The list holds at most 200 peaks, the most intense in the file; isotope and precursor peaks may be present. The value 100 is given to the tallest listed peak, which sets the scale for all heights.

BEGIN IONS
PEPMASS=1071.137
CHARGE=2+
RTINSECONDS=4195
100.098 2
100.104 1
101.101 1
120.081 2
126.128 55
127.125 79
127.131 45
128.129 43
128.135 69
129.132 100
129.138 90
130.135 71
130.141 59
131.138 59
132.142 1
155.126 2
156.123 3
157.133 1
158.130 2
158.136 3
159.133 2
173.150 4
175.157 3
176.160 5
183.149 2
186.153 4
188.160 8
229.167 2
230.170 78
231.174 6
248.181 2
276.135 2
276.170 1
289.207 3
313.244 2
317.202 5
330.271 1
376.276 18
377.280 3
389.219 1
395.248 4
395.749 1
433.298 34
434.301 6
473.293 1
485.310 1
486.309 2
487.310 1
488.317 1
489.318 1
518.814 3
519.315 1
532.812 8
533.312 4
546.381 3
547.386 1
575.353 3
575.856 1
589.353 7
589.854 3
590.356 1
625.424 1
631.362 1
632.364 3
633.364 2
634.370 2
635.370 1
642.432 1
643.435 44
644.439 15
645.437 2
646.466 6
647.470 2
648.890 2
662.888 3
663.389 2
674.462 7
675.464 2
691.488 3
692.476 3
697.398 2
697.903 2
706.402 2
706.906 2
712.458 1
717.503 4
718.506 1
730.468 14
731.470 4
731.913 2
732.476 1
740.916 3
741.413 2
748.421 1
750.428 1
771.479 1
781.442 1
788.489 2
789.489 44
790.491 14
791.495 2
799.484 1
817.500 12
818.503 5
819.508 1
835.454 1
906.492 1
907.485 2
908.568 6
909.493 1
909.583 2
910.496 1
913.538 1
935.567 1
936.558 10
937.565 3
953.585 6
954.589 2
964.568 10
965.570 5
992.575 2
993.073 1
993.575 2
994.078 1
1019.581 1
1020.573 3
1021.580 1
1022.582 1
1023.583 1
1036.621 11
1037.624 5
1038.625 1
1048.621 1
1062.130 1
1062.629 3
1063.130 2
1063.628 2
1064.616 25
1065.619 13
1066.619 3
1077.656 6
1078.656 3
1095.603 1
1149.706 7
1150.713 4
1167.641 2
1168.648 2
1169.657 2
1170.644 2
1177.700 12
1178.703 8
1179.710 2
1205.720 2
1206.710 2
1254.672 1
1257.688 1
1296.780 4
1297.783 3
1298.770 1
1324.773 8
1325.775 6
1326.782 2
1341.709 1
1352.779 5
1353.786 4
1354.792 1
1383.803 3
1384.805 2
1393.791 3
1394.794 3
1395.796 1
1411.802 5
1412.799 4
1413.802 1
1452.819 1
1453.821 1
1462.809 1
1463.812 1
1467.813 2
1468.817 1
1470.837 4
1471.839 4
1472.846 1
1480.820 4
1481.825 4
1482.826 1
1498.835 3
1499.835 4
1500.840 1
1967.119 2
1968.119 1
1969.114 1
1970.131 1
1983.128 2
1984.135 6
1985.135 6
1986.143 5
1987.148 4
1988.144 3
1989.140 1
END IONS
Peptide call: [+229.1629]-SK[+229.1629]DFQLFSSPLGK[+229.1629]
ID confidence: 0.99
Not ruled out: n/a
PTMs: a TMT 6/10/11-plex tag on the N-terminus, a TMT 6/10/11-plex tag on K2 and a TMT 6/10/11-plex tag on K13 | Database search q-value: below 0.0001 | Order not fixed by the main ion series: none
Peak annotations:
y1 376.276
y2 433.298
y3 546.381
y4 643.435
y5 730.468
y6 817.500
y7 964.568
y8 1077.656
y9 1205.720
y10 1352.779
y11 1467.813
b1 317.202
b2 674.462
b3 789.489
b4 936.558
b5 1064.616
b6 1177.700
b6++ 589.353
b7 1324.773
b7++ 662.888
b8 1411.802
b8++ 706.402
b9 1498.835
y4-H2O 625.424
y5-H2O 712.458
y6-H2O 799.484
b3-H2O 771.479
b8-H2O 1393.791
b8-H2O++ 697.398
b9-H2O 1480.820
b9-H2O++ 740.916
a1 289.207
a2 646.466
a4 908.568
a5 1036.621
a6 1149.706
a7 1296.780
a8 1383.803
a9 1470.837
p-H2O++ 1062.130
p-NH3++ 1062.629
int(FQ) 276.135
int(FQL) 389.219
int(K[+229.1629]D) 473.293
int(K[+229.1629]DFQ) 748.421
imm(F) 120.081
intact tag 230.170
tag reporter 126.128
tag reporter 127.125
tag reporter 127.131
tag reporter 128.129
tag reporter 128.135
tag reporter 129.132
tag reporter 129.138
tag reporter 130.135
tag reporter 130.141
tag reporter 131.138
tag reporter isotope 132.142
intact tag isotope 231.174
y1 isotope 377.280
y2 isotope 434.301
y3 isotope 547.386
b6++ isotope 589.854
b6++ 2nd isotope 590.356
y4 isotope 644.439
y4 2nd isotope 645.437
a2 isotope 647.470
b7++ isotope 663.389
b2 isotope 675.464
b8-H2O++ isotope 697.903
b8++ isotope 706.906
y5 isotope 731.470
y5 2nd isotope 732.476
b9-H2O++ isotope 741.413
b3 isotope 790.491
b3 2nd isotope 791.495
y6 isotope 818.503
y6 2nd isotope 819.508
b4 isotope 937.565
y7 isotope 965.570
a5 isotope 1037.624
a5 2nd isotope 1038.625
p-NH3++ isotope 1063.130
p-NH3++ 2nd isotope 1063.628
b5 isotope 1065.619
b5 2nd isotope 1066.619
y8 isotope 1078.656
a6 isotope 1150.713
b6 isotope 1178.703
b6 2nd isotope 1179.710
a7 isotope 1297.783
b7 isotope 1325.775
b7 2nd isotope 1326.782
y10 isotope 1353.786
y10 2nd isotope 1354.792
a8 isotope 1384.805
b8-H2O isotope 1394.794
b8-H2O 2nd isotope 1395.796
b8 isotope 1412.799
b8 2nd isotope 1413.802
y11 isotope 1468.817
a9 isotope 1471.839
a9 2nd isotope 1472.846
b9-H2O isotope 1481.825
b9-H2O 2nd isotope 1482.826
b9 isotope 1499.835
b9 2nd isotope 1500.840

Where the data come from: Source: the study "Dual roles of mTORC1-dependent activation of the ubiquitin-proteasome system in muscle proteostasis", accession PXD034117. The biological material was derived from Mus musculus. The sample: material: skeletal muscle. Digestion protease: trypsin. The experiment used Q Exactive HF as its mass spectrometer.